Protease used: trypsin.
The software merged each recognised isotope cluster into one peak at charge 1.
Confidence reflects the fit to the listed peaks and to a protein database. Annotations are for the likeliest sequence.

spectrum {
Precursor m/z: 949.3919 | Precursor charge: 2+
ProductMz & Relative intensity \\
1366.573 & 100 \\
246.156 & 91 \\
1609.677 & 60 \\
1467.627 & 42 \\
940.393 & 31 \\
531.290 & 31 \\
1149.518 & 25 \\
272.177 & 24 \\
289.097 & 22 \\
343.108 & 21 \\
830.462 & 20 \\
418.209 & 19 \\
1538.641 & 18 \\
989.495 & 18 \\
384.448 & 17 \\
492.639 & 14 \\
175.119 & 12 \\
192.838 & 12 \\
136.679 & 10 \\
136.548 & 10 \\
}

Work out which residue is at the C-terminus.
Arginine, R.

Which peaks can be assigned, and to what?
175.119,y1
246.156,y2
289.097,b2
343.108,b3-NH3
418.209,y4
531.290,y5
940.393,prec-H2O^2
989.495,y9
1149.518,y10
1366.573,y12
1467.627,y13
1538.641,y14
1609.677,y15

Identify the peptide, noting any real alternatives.
QC[Carbamidomethyl]AATGC[Carbamidomethyl]C[Carbamidomethyl]C[Carbamidomethyl]NLALGDAR
Confidence in the match: 99%

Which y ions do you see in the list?
y1, y2, y4, y5, y9, y10, y12, y13, y14 and y15.

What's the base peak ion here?
The ion y12 accounts for m/z 1366.573: the last 12 residues (GCCCNLALGDAR), charge 1+.

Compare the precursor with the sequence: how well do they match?
The computed m/z is 949.3922; the error is therefore -0.3 ppm.